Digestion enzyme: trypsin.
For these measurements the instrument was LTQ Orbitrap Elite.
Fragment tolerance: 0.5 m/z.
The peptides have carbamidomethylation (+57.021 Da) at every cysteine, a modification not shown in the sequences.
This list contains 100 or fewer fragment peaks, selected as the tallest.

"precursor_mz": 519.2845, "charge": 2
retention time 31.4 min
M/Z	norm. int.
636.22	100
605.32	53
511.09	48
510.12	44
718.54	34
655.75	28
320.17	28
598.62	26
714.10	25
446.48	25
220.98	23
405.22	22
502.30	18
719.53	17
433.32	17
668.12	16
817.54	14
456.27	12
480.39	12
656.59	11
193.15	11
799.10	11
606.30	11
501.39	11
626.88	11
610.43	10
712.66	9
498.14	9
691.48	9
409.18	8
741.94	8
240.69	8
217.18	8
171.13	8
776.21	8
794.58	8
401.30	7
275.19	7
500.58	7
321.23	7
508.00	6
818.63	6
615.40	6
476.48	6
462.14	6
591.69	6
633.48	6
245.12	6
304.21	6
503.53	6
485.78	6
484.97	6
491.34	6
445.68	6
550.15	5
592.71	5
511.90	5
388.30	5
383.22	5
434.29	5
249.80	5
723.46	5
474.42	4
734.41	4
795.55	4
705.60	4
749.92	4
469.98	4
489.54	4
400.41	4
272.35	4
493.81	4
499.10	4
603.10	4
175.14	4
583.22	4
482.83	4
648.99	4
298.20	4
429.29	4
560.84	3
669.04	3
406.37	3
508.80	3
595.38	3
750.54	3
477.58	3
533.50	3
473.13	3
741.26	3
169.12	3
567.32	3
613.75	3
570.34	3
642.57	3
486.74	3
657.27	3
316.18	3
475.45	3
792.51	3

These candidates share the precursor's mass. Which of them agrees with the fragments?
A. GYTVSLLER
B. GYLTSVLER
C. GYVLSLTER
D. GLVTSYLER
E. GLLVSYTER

C, which is GYVLSLTER.

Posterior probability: 0.99
Interpreted peaks:
175.14 y1
304.21 y2
405.22 y3
605.32 y5
718.54 y6
817.54 y7
409.18 y7^2
220.98 b2
320.17 b3
433.32 b4
734.41 b7
502.30 b5-H2O
615.40 b6-H2O
193.15 a2
510.12 precursor-H2O^2
406.37 y3 13C
434.29 b4 13C
606.30 y5 13C
719.53 y6 13C
818.63 y7 13C